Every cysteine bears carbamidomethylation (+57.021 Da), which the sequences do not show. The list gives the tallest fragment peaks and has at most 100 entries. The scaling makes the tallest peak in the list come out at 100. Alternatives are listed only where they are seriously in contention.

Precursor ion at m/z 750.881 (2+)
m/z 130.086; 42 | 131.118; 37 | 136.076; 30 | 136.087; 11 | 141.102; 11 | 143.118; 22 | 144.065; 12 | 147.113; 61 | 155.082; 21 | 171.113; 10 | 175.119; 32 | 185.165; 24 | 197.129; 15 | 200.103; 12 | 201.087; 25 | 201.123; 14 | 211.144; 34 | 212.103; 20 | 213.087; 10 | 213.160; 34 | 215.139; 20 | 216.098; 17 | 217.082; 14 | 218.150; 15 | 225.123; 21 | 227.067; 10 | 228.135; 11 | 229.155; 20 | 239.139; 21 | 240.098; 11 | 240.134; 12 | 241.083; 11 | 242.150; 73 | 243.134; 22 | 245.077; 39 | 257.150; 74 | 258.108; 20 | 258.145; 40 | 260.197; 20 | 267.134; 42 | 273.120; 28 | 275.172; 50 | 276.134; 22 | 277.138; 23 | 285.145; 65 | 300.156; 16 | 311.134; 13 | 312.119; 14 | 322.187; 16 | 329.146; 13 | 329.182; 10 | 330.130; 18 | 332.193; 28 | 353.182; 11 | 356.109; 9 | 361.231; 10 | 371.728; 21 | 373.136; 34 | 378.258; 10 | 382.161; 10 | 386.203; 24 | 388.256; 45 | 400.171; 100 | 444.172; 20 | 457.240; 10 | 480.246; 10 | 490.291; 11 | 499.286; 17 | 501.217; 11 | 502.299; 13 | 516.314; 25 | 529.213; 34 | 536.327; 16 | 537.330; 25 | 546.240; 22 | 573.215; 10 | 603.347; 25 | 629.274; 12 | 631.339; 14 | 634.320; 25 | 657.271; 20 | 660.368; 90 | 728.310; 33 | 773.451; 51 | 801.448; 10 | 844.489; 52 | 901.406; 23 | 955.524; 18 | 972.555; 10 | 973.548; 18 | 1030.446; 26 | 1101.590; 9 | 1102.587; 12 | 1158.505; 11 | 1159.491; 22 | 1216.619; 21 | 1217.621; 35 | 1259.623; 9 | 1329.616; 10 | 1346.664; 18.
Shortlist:
#1 [+42.0106]-IEDEQALGSQLQK	confident, 99%
Calculated mass: 1499.7468 Da; Intensity explained: 50%; Species: Homo sapiens
Ion assignments:
130.086 y1-NH3
147.113 y1
242.150 int. ALG
257.150 a2
258.145 y2-NH3
267.134 b2-H2O
273.120 int. GSQ
275.172 y2
285.145 b2
311.134 int. EQA-H2O
329.146 int. EQA
329.182 int. SQL
373.136 int. DEQ
382.161 b3-H2O
386.203 int. LGSQ
388.256 y3
400.171 b3
444.172 int. DEQA
457.240 int. SQLQ
499.286 y4-NH3
501.217 a4
516.314 y4
529.213 b4
603.347 y5
629.274 a5
657.271 b5
660.368 y6
728.310 b6
773.451 y7
844.489 y8
955.524 y9-NH3
972.555 y9
1101.590 y10
1102.587 y10 M+1
1216.619 y11

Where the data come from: Source organism: Homo sapiens. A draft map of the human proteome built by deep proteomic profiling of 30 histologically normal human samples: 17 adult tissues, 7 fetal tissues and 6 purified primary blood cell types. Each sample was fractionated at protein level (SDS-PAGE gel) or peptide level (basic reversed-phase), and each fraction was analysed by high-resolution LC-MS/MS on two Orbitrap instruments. Sample details: clinical group: histologically normal; time: fetal; material: heart; extract: SDS-PAGE gel protein fractionation; method: gel fractionation, LTQ Orbitrap Velos; fraction: 07. Enzyme used for proteolysis: trypsin. Fragmentation: HCD.